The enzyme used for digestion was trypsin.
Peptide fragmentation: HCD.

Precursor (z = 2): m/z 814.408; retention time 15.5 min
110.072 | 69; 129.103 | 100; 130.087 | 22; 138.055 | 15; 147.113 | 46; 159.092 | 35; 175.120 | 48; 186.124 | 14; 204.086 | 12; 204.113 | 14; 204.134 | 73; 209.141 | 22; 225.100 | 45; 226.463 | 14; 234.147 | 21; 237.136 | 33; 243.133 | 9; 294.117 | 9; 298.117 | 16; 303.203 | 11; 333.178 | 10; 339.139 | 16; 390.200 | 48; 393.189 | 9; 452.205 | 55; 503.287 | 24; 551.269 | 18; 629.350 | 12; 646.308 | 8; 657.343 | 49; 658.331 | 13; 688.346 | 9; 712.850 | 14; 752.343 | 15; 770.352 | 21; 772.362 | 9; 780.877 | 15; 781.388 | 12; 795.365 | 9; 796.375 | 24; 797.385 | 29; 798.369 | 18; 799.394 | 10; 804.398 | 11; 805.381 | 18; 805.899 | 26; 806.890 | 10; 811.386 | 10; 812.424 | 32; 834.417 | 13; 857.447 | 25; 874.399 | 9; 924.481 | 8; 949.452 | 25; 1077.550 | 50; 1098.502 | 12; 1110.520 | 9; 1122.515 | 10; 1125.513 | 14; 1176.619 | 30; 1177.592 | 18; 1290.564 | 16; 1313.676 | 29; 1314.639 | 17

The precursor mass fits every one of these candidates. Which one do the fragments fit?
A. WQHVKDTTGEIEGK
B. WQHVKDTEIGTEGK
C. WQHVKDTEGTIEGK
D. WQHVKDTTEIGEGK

D, sequence WQHVKDTTEIGEGK. Ion matches (b and y): 12 for A, 12 for B, 12 for C and 15 for D.

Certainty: secure
Fragment annotation: H immonium at 110.07, y1-H2O at 129.10, y1-NH3 at 130.09, y1 at 147.11, W immonium at 159.09, y2-H2O at 186.12, y2 at 204.13, internal HV-CO at 209.14, internal HV at 237.14, internal EI at 243.13, b2-NH3 at 298.12, y3 at 333.18, y4 at 390.20, b3 at 452.21, y5 at 503.29, b4 at 551.27, y12++ at 657.34, b12++ at 712.85, precursor-NH3++ at 805.90, y8 at 834.42, y9 at 949.45, y10 at 1077.55, b9 at 1125.51, y11 at 1176.62, y12 at 1313.68